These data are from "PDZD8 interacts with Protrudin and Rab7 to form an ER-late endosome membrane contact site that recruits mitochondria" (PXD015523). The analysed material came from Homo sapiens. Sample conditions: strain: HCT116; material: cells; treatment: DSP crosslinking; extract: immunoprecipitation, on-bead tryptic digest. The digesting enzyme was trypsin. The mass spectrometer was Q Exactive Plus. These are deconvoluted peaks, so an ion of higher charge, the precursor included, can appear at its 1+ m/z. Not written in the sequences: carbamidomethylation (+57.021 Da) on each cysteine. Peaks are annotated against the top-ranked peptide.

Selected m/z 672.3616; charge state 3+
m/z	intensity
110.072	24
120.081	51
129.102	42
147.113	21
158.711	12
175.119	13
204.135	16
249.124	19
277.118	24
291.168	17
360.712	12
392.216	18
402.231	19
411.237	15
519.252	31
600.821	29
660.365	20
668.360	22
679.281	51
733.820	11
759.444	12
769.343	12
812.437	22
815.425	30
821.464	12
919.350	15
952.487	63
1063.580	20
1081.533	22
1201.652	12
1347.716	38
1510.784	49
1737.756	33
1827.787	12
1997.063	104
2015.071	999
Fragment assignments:
147.113 → y1 +K
204.135 → y2 +G
291.168 → y3 +S
392.216 → y4 +T
668.360 → y6 +YL
815.425 → y7 +F
952.487 → y8 +H
1081.533 → y9 +E
360.712 → b7^2
821.464 → b8 +T
411.237 → b8^2
1063.580 → b10 +LE
600.821 → b11^2 +H
1347.716 → b12 +F
1510.784 → b13 +Y
812.437 → b14^2 +L
129.102 → y1-H2O
402.231 → b8-H2O^2
2015.071 → precursor
110.072 → imm(H)
120.081 → imm(F)
Sequences that fit:
1. LRAPPNATLEHFYLTSGK (0.99)
Modifications: none
Elemental formula: C92H143N25O26
Calculated monoisotopic mass: 2014.0636 Da
Share of listed intensity explained: 80%
Source protein: Ceramide synthase 2 (CERS2, Q96G23)
Species: Homo sapiens
Neutral mass: 2014.063 Da